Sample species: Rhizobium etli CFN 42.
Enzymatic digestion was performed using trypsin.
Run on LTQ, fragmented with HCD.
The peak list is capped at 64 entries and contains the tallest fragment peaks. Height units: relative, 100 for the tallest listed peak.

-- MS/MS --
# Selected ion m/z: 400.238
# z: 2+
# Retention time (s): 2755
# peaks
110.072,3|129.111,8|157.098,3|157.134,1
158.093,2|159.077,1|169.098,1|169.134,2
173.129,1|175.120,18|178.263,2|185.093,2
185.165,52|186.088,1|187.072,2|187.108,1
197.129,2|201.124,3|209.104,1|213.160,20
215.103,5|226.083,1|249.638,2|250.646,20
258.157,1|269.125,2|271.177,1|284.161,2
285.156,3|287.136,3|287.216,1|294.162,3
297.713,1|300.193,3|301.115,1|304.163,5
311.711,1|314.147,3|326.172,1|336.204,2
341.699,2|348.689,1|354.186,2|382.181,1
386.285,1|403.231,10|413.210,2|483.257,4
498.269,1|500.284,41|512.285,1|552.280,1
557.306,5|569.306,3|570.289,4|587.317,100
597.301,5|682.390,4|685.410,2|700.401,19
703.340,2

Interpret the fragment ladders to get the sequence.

Precursor (2+) at m/z 400.238: neutral mass 798.461 Da.

y series, read from the C-terminus, starting from water plus a proton (19.018):
y1 175.120: +156.102 = R
y2 304.163: +129.043 = E
y3 403.231: +99.068 = V
y4 500.284: +97.053 = P
y5 587.317: +87.033 = S
y6 700.401: +113.084 = L/I
Remaining mass between the last y ion and MH+: 99.07 = V

The b-ion series, read from the N-terminus, with a start of 1.007 (one proton):
b2 213.160: +212.153 = a mass that would fit L/I + V
b3 300.193: +87.033 = S

The peptide comes out as VLSPVER, calculated mass 798.460 Da. Caveat: nothing in these steps tells L from I.

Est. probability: 99%
Peak assignments:
ion	m/z
internal-SP-CO	157.098
y(1)-NH3	158.093
internal-PV-CO	169.134
internal-LS-CO	173.129
y(1)	175.120
internal-SP	185.093
a(2)	185.165
internal-PV	197.129
internal-LS	201.124
b(2)	213.160
y(4) 2+	250.646
internal-SPV	284.161
y(5)-H2O 2+	285.156
y(2)-NH3	287.136
y(5) 2+	294.162
b(3)	300.193
y(2)	304.163
internal-PVE	326.172
y(6)-H2O 2+	341.699
y(3)	403.231
y(4)-NH3	483.257
y(4)	500.284
y(5)-H2O	569.306
y(5)-NH3	570.289
y(5)	587.317
y(6)-H2O	682.390
y(6)	700.401